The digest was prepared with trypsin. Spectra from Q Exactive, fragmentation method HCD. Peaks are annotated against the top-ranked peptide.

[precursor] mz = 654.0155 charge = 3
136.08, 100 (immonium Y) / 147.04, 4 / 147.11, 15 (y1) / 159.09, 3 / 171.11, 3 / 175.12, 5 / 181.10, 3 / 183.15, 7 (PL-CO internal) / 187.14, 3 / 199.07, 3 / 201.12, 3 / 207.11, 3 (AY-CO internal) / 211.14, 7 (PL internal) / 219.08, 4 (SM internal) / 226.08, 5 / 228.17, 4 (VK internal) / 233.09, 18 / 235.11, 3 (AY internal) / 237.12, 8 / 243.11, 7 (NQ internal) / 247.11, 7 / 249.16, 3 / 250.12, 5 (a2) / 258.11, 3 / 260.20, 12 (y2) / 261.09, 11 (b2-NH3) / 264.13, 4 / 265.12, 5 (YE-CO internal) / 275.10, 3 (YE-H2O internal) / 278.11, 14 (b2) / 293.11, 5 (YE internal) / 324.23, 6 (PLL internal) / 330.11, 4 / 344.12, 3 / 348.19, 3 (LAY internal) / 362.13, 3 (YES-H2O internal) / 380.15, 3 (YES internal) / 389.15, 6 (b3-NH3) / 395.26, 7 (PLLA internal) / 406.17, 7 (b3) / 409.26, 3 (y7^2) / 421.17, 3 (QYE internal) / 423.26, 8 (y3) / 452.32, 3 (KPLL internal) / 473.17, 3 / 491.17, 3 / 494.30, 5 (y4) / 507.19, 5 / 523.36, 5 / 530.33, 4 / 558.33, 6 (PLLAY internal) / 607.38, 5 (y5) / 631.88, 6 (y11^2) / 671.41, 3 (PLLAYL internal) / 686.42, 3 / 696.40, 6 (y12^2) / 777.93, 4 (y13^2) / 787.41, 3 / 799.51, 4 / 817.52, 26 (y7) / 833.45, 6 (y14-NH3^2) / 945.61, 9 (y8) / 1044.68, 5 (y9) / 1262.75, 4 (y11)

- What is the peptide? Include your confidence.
  1) YNQYESMVKPLLAYLK (0.99)

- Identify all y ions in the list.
  y1, y2, y3, y4, y5, y7, y8, y9, y11, y12 and y13.